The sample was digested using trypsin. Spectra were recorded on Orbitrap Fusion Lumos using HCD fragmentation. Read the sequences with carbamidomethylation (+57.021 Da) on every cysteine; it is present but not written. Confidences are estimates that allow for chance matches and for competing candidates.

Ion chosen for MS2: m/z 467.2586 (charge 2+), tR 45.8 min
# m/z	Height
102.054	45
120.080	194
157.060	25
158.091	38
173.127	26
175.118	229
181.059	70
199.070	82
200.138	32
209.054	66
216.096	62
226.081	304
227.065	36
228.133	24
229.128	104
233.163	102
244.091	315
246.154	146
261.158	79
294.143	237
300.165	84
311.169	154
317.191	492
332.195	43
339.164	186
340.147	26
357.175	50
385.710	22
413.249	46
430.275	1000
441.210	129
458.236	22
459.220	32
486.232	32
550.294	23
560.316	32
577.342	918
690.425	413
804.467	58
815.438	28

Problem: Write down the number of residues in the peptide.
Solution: Peptide length = 8 residues.

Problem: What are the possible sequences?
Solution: ENLFLAAR
Confidence: 99%
Lower-ranked matches: none in contention

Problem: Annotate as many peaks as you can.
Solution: 102.054 is a1, 120.080 is F immonium, 158.091 is y1-NH3, 175.118 is y1, 200.138 is int NL-CO, 216.096 is a2, 226.081 is b2-H2O, 227.065 is b2-NH3, 228.133 is int NL, 229.128 is y2-NH3, 233.163 is int LF-CO, 244.091 is b2, 246.154 is y2, 261.158 is int LF, 300.165 is y3-NH3, 317.191 is y3, 332.195 is int FLA, 339.164 is b3-H2O, 340.147 is b3-NH3, 357.175 is b3, 413.249 is y4-NH3, 430.275 is y4, 486.232 is b4-H2O, 560.316 is y5-NH3, 577.342 is y5, 690.425 is y6, 804.467 is y7

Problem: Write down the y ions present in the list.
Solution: y1, y2, y3, y4, y5, y6 and y7.

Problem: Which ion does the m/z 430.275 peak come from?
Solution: The signal at m/z 430.275 is annotated y4: the last 4 residues (LAAR), charge 1+.

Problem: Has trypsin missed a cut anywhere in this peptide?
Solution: The peptide contains none.